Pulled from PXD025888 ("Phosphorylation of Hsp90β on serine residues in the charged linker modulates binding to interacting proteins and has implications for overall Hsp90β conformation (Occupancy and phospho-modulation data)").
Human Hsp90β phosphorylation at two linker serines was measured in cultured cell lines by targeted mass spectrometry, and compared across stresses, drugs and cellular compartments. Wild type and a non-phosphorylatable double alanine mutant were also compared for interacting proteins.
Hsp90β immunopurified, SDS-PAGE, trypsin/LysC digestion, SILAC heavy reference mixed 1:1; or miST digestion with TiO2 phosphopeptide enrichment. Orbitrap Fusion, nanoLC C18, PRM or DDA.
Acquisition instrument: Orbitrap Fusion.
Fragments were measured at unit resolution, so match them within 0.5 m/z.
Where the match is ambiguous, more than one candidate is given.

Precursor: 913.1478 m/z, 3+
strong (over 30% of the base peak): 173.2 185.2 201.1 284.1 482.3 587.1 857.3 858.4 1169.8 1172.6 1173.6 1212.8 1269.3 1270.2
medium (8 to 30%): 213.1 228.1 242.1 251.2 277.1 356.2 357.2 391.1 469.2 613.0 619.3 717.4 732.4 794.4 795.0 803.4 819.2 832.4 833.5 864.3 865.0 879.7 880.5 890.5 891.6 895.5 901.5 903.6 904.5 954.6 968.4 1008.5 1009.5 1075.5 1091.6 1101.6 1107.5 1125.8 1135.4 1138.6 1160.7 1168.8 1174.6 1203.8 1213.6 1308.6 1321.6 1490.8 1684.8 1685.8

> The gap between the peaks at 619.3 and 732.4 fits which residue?
The residue matching the gap of 113.1 is leucine or isoleucine (L/I), residue mass 113.1.

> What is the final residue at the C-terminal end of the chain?
R = arginine.

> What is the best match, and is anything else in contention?
TVLSSSLNNHPQTSVPNASALHPSLR(+10), probability 0.99

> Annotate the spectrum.
185.2: y1+ | 482.3: y4+ | 619.3: y5+ | 732.4: y6+ | 803.4: y7+ | 890.5: y8+ | 1075.5: y10+ | 1172.6: y11+ | 587.1: y11++ | 794.4: y15++ | 1684.8: y16+ | 1125.8: y21++ | 1212.8: y23++ | 1269.3: y24++ | 201.1: b2+ | 832.4: b16++ | 1203.8: y23-H2O++ | 173.2: a2+ | 968.4: y18++ or b19++ | 1173.6: y11+ iso1 | 1685.8: y16+ iso1